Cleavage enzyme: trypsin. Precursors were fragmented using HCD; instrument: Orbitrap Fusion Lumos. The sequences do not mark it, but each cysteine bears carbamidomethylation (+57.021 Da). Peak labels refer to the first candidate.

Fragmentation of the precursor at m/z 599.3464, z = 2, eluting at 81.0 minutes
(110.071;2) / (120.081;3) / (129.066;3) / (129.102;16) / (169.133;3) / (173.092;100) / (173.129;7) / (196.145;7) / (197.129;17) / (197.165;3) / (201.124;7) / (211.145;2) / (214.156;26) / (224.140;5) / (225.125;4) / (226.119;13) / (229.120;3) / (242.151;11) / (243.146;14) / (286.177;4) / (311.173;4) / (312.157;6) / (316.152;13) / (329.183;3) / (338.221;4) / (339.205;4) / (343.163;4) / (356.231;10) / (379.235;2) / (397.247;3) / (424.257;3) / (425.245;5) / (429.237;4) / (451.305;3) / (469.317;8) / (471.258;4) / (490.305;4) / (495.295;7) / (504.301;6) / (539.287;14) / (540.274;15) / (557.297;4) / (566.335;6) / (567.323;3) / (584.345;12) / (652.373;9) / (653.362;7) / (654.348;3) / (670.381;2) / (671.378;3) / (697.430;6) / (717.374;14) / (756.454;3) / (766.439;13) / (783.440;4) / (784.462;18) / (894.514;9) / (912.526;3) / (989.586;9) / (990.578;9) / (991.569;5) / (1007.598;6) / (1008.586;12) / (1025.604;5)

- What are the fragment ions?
  y2	173.092
int. LS-28	173.129
int. LS	201.124
int. LP	211.145
a2	214.156
b2-18	224.140
b2-17	225.125
int. LD	229.120
b2	242.151
int. NK	243.146
y3	286.177
b3-18	311.173
b3-17	312.157
int. SLD	316.152
b3	329.183
int. DIN	343.163
int. INK	356.231
y4-17	397.247
b4-18	424.257
b4-17	425.245
int. LSLD	429.237
int. INKL	469.317
int. DINK	471.258
b9-18(2+)	504.301
b5-18	539.287
b5-17	540.274
b5	557.297
b6-18	652.373
b6	670.381
b8-18	894.514
b8	912.526
b9-18	1007.598
b9-17	1008.586
b9	1025.604

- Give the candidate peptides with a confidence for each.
  QLSLDINKLPG
Conf.: 99%

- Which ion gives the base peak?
  At m/z 173.092: y2, corresponding to the last 2 residues (PG), charge 1+.

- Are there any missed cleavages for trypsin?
  1: after K8.

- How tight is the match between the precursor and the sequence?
  The calculated m/z equals 599.3455; accordingly, the error equals +1.5 ppm.

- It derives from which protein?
  Bromodomain-containing protein 4 (BRD4, O60885), residues 617 to 627; it is shared, with other genes numbering 1.